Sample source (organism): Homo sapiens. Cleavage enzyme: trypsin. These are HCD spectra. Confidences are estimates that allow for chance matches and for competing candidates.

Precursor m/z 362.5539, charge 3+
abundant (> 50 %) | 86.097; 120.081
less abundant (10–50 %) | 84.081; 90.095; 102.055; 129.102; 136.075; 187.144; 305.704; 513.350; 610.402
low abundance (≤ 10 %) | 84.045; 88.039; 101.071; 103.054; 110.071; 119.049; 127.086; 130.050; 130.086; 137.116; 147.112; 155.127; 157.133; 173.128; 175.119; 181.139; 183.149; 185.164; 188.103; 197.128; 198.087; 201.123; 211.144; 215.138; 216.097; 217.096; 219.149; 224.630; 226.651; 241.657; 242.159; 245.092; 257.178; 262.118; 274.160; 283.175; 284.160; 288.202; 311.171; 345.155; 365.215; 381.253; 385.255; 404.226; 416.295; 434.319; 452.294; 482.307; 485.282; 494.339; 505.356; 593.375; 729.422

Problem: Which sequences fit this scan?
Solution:
* FNTIPPLRK	very high

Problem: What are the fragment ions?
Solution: 84.081 -> imm K-NH3, 86.097 -> imm L/I, 120.081 -> imm F, 129.102 -> y1-H2O, 130.086 -> y1-NH3, 147.112 -> y1, 183.149 -> internal IP-CO, 187.144 -> internal TI-CO, 188.103 -> internal NT-CO, 197.128 -> internal TI-H2O, 198.087 -> internal NT-H2O, 211.144 -> internal IP, 215.138 -> internal TI, 216.097 -> internal NT, 245.092 -> b2-NH3, 257.178 -> y4 2+, 262.118 -> b2, 305.704 -> y5 2+, 345.155 -> b3-H2O, 416.295 -> y3, 513.350 -> y4, 593.375 -> y5-NH3, 610.402 -> y5

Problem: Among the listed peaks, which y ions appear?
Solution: y1, y3, y4 and y5.

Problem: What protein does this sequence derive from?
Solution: Exostosin-1 (EXT1, Q16394), residues 253 to 261.

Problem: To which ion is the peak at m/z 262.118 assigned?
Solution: Ion b2 is the peak at m/z 262.118: the first 2 residues (FN), charge 1+.